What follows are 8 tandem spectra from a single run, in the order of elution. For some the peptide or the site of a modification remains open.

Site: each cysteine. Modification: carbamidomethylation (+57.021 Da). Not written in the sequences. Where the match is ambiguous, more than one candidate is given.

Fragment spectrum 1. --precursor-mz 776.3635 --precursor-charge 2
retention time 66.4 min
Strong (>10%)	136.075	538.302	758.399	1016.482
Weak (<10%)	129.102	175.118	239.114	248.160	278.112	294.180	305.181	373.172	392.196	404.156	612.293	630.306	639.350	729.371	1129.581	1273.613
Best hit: YNGSISAEHGVGMTK at M+1
Certainty: probable, 90%
Molecular formula: C65H103N19O23S | Calculated monoisotopic mass: 1549.7195 Da | Share of listed intensity explained: 20% | Stretches of unproven order: Y1-N2, G3-S4, S6-E8, H9-M13, T14-K15
Matched peaks: 248.160 -> y2; 729.371 -> y7; 1016.482 -> y10; 1129.581 -> y11; 1273.613 -> y13; 278.112 -> b2; 129.102 -> y1-H2O; 404.156 -> b4-H2O; 136.075 -> immonium Y

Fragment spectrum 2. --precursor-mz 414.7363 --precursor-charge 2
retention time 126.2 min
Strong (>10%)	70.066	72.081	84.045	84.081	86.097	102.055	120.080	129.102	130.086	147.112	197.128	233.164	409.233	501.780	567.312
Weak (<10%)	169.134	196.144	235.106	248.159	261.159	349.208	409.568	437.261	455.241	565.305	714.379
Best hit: LFAFTTK at M+1
Certainty: confident, 99%
Molecular formula: C41H62N8O10 | Calculated monoisotopic mass: 826.4589 Da | Share of listed intensity explained: 67% | Stretches of unproven order: A3-F4
Matched peaks: 147.112 -> y1; 248.159 -> y2; 349.208 -> y3; 567.312 -> y5; 714.379 -> y6; 261.159 -> b2; 129.102 -> y1-H2O; 130.086 -> y1-NH3; 233.164 -> a2; 84.081 -> immonium K-NH3; 86.097 -> immonium L/I; 120.080 -> immonium F

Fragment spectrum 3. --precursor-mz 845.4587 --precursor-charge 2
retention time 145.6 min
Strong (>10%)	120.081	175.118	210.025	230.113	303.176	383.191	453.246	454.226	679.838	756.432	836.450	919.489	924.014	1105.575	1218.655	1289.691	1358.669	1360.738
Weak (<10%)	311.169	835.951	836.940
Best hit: QTVAAIWYPIKDQR at M+1
Certainty: confident, 99%
Molecular formula: C78H121N21O21 | Calculated monoisotopic mass: 1687.9046 Da | Share of listed intensity explained: 79% | Stretches of unproven order: Q1-T2, P9-D12
Matched peaks: 175.118 -> y1; 303.176 -> y2; 756.432 -> y6; 919.489 -> y7; 1105.575 -> y8; 1218.655 -> y9; 1289.691 -> y10; 1360.738 -> y11; 230.113 -> b2; 311.169 -> b3-H2O; 383.191 -> b4-NH3; 453.246 -> b5-H2O; 454.226 -> b5-NH3; 835.951 -> p-H2O(2+); 836.450 -> p-NH3(2+)

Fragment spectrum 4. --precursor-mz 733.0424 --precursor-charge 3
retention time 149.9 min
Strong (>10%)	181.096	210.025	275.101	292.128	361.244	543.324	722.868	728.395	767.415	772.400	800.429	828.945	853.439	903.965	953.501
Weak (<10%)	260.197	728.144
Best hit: YQVTGN(+0.98)GGSMQKGDSLLVTLK
Certainty: probable, 85%
Molecular formula: C94H157N25O33S | Calculated monoisotopic mass: 2196.1096 Da | Precursor mass error: -1.9 ppm | Share of listed intensity explained: 61% | Stretches of unproven order: Y1-Q2, G5-N6, G7-V18, L20-K21
Matched peaks: 260.197 -> y2; 361.244 -> y3; 767.415 -> y15(2+); 853.439 -> y17(2+); 903.965 -> y18(2+); 953.501 -> y19(2+); 292.128 -> b2; 275.101 -> b2-NH3

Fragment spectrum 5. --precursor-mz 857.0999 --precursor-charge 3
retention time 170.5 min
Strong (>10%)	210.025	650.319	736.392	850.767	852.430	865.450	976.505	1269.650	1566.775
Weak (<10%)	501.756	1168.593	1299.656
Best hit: MTEPRPLTLETPAEHPFAEFVR at M+1
Certainty: possible, 60%
Matched peaks: 865.450 -> y7; 501.756 -> y8(2+); 1299.656 -> y11; 650.319 -> y11(2+); 736.392 -> y19(3+); 1168.593 -> b10; 1269.650 -> b11; 1566.775 -> b14; 852.430 -> b15(2+); 850.767 -> p-H2O(3+)

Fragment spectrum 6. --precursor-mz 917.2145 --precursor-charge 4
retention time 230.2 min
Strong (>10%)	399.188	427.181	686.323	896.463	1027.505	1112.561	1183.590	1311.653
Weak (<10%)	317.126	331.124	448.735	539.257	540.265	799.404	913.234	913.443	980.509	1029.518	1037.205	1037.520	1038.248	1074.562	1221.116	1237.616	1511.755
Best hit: QSDILATGGVHIGGTDFDKQLSLQGVMPLFGYGSR at M+1
Certainty: probable, 85%
Molecular formula: C162H254N44O51S | Calculated monoisotopic mass: 3663.8355 Da | Share of listed intensity explained: 81% | Stretches of unproven order: Q1-D3, L5-L21, S22-L23, G25-V26, G31-R35
Matched peaks: 539.257 -> y5; 686.323 -> y6; 799.404 -> y7; 896.463 -> y8; 448.735 -> y8(2+); 1027.505 -> y9; 1183.590 -> y11; 1311.653 -> y12; 1511.755 -> y14; 1074.562 -> y31(3+); 331.124 -> b3; 427.181 -> b4-NH3; 540.265 -> b5-NH3; 1112.561 -> b22-NH3(2+)

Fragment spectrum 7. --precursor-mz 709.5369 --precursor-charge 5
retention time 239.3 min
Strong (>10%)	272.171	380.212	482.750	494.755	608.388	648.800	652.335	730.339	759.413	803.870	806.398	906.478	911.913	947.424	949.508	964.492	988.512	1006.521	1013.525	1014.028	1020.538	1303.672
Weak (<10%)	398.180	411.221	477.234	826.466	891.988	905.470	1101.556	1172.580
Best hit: AGYKLGTDVTLALDCAASEFYEDGKYNLSGEGK at M+1
Certainty: probable, 90%
Molecular formula: C155H236N38O55S | Calculated monoisotopic mass: 3541.6559 Da | Share of listed intensity explained: 31% | Stretches of unproven order: A1-D8, L11-A16, S18-E19, E22-L28, S29-K33
Matched peaks: 477.234 -> y5; 648.800 -> y12(2+); 730.339 -> y13(2+); 803.870 -> y14(2+); 911.913 -> y16(2+); 947.424 -> y17(2+); 806.398 -> b8; 905.470 -> b9; 1006.521 -> b10; 988.512 -> b10-H2O; 494.755 -> b10-H2O(2+); 906.478 -> b9+i

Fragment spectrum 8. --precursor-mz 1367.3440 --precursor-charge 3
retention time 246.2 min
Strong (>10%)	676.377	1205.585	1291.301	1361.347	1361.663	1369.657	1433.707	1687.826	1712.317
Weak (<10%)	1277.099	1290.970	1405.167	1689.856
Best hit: LDHEQSEDRFAELSHILFDQAALAAGDSLKDPAAYVR at M+1
Certainty: possible, 60%
Matched peaks: 676.377 -> y6; 1290.970 -> y35(3+); 1277.099 -> b22(2+); 1712.317 -> b31(2+); 1361.347 -> p-NH3(3+); 1291.301 -> y35(3+)+i

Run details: Species sampled: Pseudomonas putida KT2440. Recorded for this sample: strain: PaW85 (KT2440 isogenic); material: whole cells; genotype: rluA deletion; medium: M9 glucose + casamino acids; time: mid-log phase. The digesting enzyme was trypsin. The mass spectrometer used for acquisition was LTQ Orbitrap XL.